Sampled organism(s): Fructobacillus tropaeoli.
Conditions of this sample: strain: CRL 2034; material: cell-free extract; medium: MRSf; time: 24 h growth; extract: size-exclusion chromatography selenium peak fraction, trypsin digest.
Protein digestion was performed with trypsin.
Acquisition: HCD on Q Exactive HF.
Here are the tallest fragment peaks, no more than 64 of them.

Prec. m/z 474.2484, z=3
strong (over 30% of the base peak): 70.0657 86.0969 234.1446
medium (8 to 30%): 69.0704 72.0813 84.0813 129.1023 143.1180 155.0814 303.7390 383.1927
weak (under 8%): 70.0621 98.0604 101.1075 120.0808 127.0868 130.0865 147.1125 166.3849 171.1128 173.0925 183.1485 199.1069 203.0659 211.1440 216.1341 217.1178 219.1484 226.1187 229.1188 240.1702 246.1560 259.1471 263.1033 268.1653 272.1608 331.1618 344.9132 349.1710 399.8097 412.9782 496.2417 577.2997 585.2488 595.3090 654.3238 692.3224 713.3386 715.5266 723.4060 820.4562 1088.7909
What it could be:
1) IPGIDSDKVFDSK | 0.99
Chemical formula: C63H101N15O22
Theoretical neutral mass: 1419.7246 Da
Matched intensity: 88%
Cleavages seen: 9 of 12
Measured neutral mass: 1419.723 Da
Peak assignments: 70.07 = imm(P), 72.08 = imm(V), 84.08 = imm(K-NH3), 86.10 = imm(L/I), 101.11 = imm(K), 120.08 = imm(F), 127.09 = PG-CO internal, 129.10 = y1-H2O, 130.09 = y1-NH3, 143.12 = GI-CO internal, 147.11 = y1, 155.08 = PG internal, 171.11 = GI internal, 183.15 = a2, 203.07 = DS internal, 211.14 = b2, 216.13 = y2-H2O, 217.12 = y2-NH3, 229.12 = ID internal, 234.14 = y2, 240.17 = a3, 263.10 = FD internal, 268.17 = b3, 331.16 = y3-H2O, 349.17 = y3, 383.19 = PGID internal, 496.24 = y4, 585.25 = PGIDSD internal, 595.31 = y5, 654.32 = y12++, 723.41 = y6